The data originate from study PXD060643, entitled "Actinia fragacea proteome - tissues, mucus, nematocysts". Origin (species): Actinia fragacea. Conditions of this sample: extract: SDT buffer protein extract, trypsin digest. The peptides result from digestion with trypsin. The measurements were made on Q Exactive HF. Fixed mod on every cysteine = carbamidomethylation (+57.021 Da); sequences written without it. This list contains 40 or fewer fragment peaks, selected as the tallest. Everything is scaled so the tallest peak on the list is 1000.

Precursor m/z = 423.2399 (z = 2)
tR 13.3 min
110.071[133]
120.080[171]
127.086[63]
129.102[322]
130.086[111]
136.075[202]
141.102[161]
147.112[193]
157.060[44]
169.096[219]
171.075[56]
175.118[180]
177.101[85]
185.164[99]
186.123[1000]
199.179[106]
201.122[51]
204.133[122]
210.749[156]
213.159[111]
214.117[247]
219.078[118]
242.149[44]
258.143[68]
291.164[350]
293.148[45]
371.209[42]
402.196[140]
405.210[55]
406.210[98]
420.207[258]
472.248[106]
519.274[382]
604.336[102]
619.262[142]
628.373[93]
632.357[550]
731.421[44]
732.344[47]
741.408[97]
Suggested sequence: NVIVESGK 99%
Modifications: none; Molecular formula: C36H64N10O13; Calculated mass: 844.4654 Da; Intensity explained: 59%
Identified fragments:
110.071[133] [?]
120.080[171] [?]
127.086[63] [?]
129.102[322] [y1-18]
130.086[111] [y1-17]
136.075[202] [?]
141.102[161] [?]
147.112[193] [y1]
157.060[44] [?]
169.096[219] [?]
171.075[56] [?]
175.118[180] [?]
177.101[85] [?]
185.164[99] [VI-28 internal]
186.123[1000] [a2]
199.179[106] [?]
201.122[51] [?]
204.133[122] [y2]
210.749[156] [?]
213.159[111] [VI internal]
214.117[247] [b2]
219.078[118] [?]
242.149[44] [?]
258.143[68] [?]
291.164[350] [y3]
293.148[45] [?]
371.209[42] [?]
402.196[140] [y4-18]
405.210[55] [?]
406.210[98] [?]
420.207[258] [y4]
472.248[106] [?]
519.274[382] [y5]
604.336[102] [?]
619.262[142] [?]
628.373[93] [?]
632.357[550] [y6]
731.421[44] [y7]
732.344[47] [?]
741.408[97] [?]